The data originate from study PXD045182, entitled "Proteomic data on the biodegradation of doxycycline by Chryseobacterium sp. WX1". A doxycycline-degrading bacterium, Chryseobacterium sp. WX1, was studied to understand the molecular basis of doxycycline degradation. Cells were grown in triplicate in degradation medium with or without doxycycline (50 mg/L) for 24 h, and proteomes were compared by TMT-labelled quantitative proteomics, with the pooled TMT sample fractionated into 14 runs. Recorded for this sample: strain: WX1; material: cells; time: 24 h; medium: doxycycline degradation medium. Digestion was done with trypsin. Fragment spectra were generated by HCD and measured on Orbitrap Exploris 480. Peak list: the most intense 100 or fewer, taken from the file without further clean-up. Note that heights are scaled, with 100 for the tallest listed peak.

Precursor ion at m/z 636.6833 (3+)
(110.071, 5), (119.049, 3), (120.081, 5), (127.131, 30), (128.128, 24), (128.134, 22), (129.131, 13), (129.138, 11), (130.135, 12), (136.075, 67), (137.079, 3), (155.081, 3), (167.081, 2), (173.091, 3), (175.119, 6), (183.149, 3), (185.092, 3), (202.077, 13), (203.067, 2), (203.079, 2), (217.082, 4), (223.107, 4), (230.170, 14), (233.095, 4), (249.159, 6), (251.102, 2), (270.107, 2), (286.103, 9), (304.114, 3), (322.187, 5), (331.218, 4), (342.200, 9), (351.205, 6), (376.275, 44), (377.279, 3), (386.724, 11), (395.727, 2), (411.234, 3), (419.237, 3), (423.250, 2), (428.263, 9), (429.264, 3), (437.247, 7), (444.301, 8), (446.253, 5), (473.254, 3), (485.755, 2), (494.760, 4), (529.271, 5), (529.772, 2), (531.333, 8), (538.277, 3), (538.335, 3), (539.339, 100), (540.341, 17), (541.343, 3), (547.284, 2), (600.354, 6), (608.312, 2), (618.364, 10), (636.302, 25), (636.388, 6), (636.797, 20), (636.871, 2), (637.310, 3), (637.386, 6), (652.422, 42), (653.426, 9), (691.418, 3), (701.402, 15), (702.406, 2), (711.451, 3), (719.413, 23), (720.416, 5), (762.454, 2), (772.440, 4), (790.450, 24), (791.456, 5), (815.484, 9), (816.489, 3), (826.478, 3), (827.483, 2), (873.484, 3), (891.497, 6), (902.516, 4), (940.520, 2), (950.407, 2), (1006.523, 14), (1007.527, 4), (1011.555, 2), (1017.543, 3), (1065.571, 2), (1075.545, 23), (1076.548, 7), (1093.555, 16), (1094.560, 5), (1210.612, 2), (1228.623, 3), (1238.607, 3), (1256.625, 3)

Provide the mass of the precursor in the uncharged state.
The m/z less the proton mass (1.00728), all multiplied by 3, is 1907.028 Da.

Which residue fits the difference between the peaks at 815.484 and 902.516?
The spacing of 87.032 matches serine (S), whose residue mass is 87.032.

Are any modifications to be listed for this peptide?
Yes. To be listed: a TMT 6/10/11-plex tag on the N-terminus and a TMT 6/10/11-plex tag on K13.

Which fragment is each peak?
127.131: reporter
128.128: reporter
128.134: reporter
129.131: reporter
129.138: reporter
130.135: reporter
136.075: imm Y
137.079: imm Y isotope
155.081: int. TA-H2O
173.091: int. TA
203.067: int. DS
217.082: int. TD
223.107: int. SY-CO
230.170: intact tag
251.102: int. SY
286.103: int. TDS-H2O
304.114: int. TDS
331.218: b1+
376.275: y1+
377.279: y1+ isotope
444.301: b2+
531.333: b3+
539.339: y2+
540.341: y2+ isotope
541.343: y2+ 2nd isotope
600.354: b4-H2O+
618.364: b4+
652.422: y3+
653.426: y3+ isotope
691.418: a5+
701.402: b5-H2O+
702.406: b5-H2O+ isotope
719.413: b5+
720.416: b5+ isotope
762.454: a6+
772.440: b6-H2O+
790.450: b6+
791.456: b6+ isotope
815.484: y4+
816.489: y4+ isotope
873.484: b7-H2O+
891.497: b7+
902.516: y5+
1006.523: b8+
1007.527: b8+ isotope
1017.543: y6+
1075.545: b9-H2O+
1076.548: b9-H2O+ isotope
1093.555: b9+
1094.560: b9+ isotope
1228.623: a10+
1238.607: b10-H2O+
1256.625: b10+

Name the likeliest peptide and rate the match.
[+229.1629]-TISSTATDSYIYK[+229.1629]
Assignment confidence: almost certain, 99%
Also possible: none

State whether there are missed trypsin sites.
Missed sites: 0.

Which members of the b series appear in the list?
b1, b2, b3, b4, b5, b6, b7, b8, b9 and b10.